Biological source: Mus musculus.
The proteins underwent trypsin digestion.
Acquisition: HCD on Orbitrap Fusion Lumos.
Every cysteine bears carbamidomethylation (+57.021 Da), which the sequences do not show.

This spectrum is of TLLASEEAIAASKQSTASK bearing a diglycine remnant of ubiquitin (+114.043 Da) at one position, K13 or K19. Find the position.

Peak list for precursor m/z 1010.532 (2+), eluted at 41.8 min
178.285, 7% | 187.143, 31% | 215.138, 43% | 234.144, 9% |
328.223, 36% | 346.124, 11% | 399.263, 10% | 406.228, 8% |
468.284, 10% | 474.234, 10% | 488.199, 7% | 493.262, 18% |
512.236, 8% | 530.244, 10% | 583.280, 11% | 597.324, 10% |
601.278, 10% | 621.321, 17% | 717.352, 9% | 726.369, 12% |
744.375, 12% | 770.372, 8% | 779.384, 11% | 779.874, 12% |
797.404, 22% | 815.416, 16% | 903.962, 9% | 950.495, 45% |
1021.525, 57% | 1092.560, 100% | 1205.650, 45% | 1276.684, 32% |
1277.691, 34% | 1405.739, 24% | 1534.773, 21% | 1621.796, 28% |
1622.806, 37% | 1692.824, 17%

The fragment evidence, y2 at 234.144, y5 at 493.262 and y6 at 621.321, agrees with K13 but not with K19. It is on K13, making the peptide TLLASEEAIAASK[GG]QSTASK.

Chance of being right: 0.99
Labelled peaks: 234.144 is y2 +SK | 406.228 is y4 +TA | 493.262 is y5 +S | 621.321 is y6 +Q | 950.495 is y8 +SK[GG] | 1021.525 is y9 +A | 1092.560 is y10 +A | 1205.650 is y11 +I | 1276.684 is y12 +A | 1405.739 is y13 +E | 1534.773 is y14 +E | 1621.796 is y15 +S | 1692.824 is y16 +A | 215.138 is b2 +TL | 328.223 is b3 +L | 399.263 is b4 +A | 744.375 is b7 +SEE | 815.416 is b8 +A | 468.284 is b5-H2O | 597.324 is b6-H2O | 726.369 is b7-H2O | 797.404 is b8-H2O | 187.143 is a2 | 346.124 is internal SEE | 1277.691 is y12 M+1 | 1622.806 is y15 M+1